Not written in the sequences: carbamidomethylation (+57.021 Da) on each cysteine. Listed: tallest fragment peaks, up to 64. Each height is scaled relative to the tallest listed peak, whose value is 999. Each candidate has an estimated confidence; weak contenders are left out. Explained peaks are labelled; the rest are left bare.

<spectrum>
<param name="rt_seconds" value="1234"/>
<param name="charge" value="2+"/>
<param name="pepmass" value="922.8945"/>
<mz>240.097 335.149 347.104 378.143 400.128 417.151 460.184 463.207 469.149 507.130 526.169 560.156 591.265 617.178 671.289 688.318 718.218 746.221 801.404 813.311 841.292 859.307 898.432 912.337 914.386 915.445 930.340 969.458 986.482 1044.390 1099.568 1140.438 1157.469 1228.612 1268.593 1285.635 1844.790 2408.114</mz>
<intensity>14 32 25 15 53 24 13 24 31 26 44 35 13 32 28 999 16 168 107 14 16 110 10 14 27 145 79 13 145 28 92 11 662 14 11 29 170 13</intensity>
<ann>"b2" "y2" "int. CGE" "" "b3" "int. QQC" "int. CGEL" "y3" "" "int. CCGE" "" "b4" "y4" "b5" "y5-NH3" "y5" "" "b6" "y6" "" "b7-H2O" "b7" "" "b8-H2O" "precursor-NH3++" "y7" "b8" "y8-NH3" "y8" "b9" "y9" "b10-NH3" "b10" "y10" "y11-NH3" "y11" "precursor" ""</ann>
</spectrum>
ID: [-17.0265]-QQCCGELANIPQQCR [99%]
Modified residues: cyclisation to pyroglutamate on the N-terminus
Explained intensity: 96%
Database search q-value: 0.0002
Measured neutral mass: 1843.774 Da
Residues the ladder does not order: Q1-Q2, C14-R15

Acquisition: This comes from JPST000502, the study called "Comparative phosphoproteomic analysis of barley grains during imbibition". Experimental condition: organism: Hordeum vulgare; strain: Golden Promise; material: embryo; extract: phosphopeptide enrichment (HAMMOC, titania). Enzymatic digestion was performed using trypsin. Which instrument? TripleTOF 5600.